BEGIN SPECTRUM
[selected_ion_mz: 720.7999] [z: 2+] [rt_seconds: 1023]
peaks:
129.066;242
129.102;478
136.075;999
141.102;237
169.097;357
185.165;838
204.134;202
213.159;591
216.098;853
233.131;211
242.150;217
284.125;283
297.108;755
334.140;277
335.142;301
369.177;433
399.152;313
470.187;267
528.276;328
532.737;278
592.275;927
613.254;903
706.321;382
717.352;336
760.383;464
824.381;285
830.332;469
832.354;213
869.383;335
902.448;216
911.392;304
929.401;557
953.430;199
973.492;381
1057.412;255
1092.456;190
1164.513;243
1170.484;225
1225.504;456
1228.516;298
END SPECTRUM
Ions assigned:
y2 +YD: 297.11
y8: 1057.41
y10 +PA: 1225.50
y10++: 613.25
b2 +TN: 216.10
PAD internal: 284.13
Imm-Y: 136.08
Sequences that fit:
1) TNPADEEC(cam)KVYD: highly likely
Chemical formula: C59H89N15O25S
Monoisotopic mass: 1439.5875 Da
Explained intensity: 28%
Cleavages seen: 3 of 11
Observed mass: 1439.585 Da
Stretches of unproven order: T1-N2, P3-A4, D5-V10, Y11-D12

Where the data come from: Origin (species): Arabidopsis thaliana. Sample details: strain: Col-0; genotype: wild type; material: thylakoid stroma lamellae fraction. Proteolytic enzyme: trypsin. The instrument in this experiment was Q Exactive; ions were fragmented by HCD.